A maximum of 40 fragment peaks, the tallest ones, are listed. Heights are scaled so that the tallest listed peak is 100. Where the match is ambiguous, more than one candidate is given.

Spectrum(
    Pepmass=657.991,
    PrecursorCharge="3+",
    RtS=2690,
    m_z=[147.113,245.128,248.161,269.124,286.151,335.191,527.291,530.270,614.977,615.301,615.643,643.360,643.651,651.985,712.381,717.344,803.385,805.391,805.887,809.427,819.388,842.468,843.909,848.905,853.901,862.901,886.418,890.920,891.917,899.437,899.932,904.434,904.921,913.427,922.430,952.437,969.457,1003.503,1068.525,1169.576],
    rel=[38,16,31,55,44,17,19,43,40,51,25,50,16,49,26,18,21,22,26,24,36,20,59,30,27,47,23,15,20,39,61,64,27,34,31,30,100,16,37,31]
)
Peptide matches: {"ERPFIC[Carbamidomethyl]TVC[Carbamidomethyl]NRGFSTK": "99%"}
Modified residues: carbamidomethylation on C6 and carbamidomethylation on C9 | Bond coverage: 12 of 15 | Source protein: Sal-like protein 1 (SALL1, Q9NSC2) | Neutral mass: 1970.951 Da
Annotation:
y1	147.113
internal PF	245.128
y2	248.161
b2-NH3	269.124
b2	286.151
y3	335.191
b4	530.270
y15^3+	614.977
b5	643.360
precursor-H2O^3+	651.985
b11^2+	717.344
b6	803.385
y7	809.427
b13^2+	819.388
y14^2+	843.909
b14-H2O^2+	853.901
b14^2+	862.901
b7-H2O	886.418
b7	904.434
b15-NH3^2+	904.921
b15^2+	913.427
y8-NH3	952.437
y8	969.457
b8	1003.503
y9	1068.525
y10	1169.576

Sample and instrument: Species of origin: Homo sapiens. The sample: strain: U2OS; treatment: untreated; time: 0 h; extract: His10-SUMO-2 conjugate purification (denaturing). Enzymatic digestion was performed using trypsin. Fragmentation = HCD.